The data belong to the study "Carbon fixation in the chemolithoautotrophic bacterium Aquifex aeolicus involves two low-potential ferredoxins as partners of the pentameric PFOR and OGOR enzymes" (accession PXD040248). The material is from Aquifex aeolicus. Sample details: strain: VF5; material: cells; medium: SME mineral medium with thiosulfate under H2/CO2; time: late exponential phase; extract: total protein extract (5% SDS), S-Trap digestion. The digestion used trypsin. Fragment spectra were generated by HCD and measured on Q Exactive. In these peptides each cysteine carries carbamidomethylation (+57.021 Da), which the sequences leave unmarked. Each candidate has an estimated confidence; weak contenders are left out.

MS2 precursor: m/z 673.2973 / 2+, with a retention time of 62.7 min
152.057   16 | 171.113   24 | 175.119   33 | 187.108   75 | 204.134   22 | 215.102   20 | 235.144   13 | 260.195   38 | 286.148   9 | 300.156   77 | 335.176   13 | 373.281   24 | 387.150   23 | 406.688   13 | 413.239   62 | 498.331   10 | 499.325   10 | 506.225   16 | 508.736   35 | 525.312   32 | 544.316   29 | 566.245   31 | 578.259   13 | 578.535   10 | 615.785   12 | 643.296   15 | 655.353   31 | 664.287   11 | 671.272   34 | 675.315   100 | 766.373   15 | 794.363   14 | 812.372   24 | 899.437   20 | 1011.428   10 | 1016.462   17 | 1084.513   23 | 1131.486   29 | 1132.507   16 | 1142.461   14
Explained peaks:
204.134 → y2 +GK
335.176 → y3 +M
578.259 → y5 +EN
675.315 → y6 +P
812.372 → y7 +H
406.688 → y7^2
1016.462 → y9 +GF
508.736 → y9^2
1131.486 → y10 +D
566.245 → y10^2
615.785 → y11^2 +V
215.102 → b2 +DV
387.150 → b4 +DG
671.272 → b6 +FH
1011.428 → b9 +PEN
1142.461 → b10 +M
794.363 → y7-18
187.108 → a2
664.287 → precursor-18^2
Leading candidate: DVDGFHPENMGK
P(correct): 99%
PTMs: none
Formula: C57H84N16O20S
Calculated mass: 1344.5769 Da
Matched intensity: 49%
Order not shown by the fragments: E8-N9, G11-K12